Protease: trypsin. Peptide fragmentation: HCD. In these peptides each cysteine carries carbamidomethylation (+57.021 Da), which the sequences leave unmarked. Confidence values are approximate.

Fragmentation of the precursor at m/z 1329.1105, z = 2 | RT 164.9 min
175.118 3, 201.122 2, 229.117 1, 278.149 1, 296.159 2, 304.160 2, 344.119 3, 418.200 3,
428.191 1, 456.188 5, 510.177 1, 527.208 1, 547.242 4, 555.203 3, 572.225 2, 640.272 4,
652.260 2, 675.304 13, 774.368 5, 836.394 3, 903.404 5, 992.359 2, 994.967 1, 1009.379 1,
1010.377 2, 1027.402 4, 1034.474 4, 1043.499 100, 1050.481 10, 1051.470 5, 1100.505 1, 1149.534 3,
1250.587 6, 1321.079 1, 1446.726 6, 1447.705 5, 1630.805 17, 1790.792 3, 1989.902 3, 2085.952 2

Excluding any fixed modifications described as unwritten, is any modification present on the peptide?
None.

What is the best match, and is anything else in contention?
DINDNPPTCPSPVTVFEVQENER (confident, 99%)

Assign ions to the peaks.
y1 at 175.118, a2 at 201.122, b2 at 229.117, internal-PPT-H2O at 278.149, internal-PPT at 296.159, y2 at 304.160, internal-NDN at 344.119, y3 at 418.200, internal-PPTC at 456.188, y4 at 547.242, b5-NH3 at 555.203, b5 at 572.225, internal-PPTCPS at 640.272, b6-NH3 at 652.260, y5 at 675.304, y6 at 774.368, y7 at 903.404, y17(2+) at 994.967, b9-H2O at 1009.379, b9-NH3 at 1010.377, b9 at 1027.402, y18-H2O(2+) at 1034.474, y18(2+) at 1043.499, y8 at 1050.481, y19(2+) at 1100.505, y9 at 1149.534, y10 at 1250.587, y12 at 1446.726, y14 at 1630.805, y15 at 1790.792, y18 at 2085.952

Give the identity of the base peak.
The peak at m/z 1043.499 is y18(2+): the last 18 residues (PPTCPSPVTVFEVQENER), charge 2+.

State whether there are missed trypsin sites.
Missed cleavages: none.